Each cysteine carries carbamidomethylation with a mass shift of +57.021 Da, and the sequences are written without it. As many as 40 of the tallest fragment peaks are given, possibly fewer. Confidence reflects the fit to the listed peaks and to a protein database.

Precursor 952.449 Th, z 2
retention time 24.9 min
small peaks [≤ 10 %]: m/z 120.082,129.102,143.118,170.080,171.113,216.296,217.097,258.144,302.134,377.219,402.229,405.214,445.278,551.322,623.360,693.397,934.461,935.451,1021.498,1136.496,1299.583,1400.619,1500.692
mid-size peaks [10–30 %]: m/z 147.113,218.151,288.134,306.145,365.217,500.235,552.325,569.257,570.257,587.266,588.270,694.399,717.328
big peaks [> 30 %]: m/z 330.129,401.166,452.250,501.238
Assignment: FSAVVTYDSSESADNAIK (99%)
Theoretical neutral mass: 1902.8847 Da
Backbone bonds with an ion: 8 of 17
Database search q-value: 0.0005
Taxon: Anncaliia algerae
Stretches of unproven order: F1-A3, D8-S9, S10-D14, N15-I17
Fragment assignments: imm(F) 120.082 | y1-H2O 129.102 | y1 147.113 | b2-H2O 217.097 | b3-H2O 288.134 | b3 306.145 | a4 377.219 | b4 405.214 | y4 445.278 | y9 934.461 | y11 1136.496 | y12 1299.583 | y13 1400.619

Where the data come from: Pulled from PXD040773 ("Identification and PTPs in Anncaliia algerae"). Sample organism: Anncaliia algerae. Spores germinated 2 h at 20 °C; polar tubes sonicated and purified by centrifugation; proteins extracted (total SDS/DTT, SDS, or sequential SDS then DTT), trypsin digested; nano-LC C18, Q Exactive HF-X, data-dependent acquisition, Mascot search. The proteins were cleaved with trypsin. Fragmentation was carried out by HCD.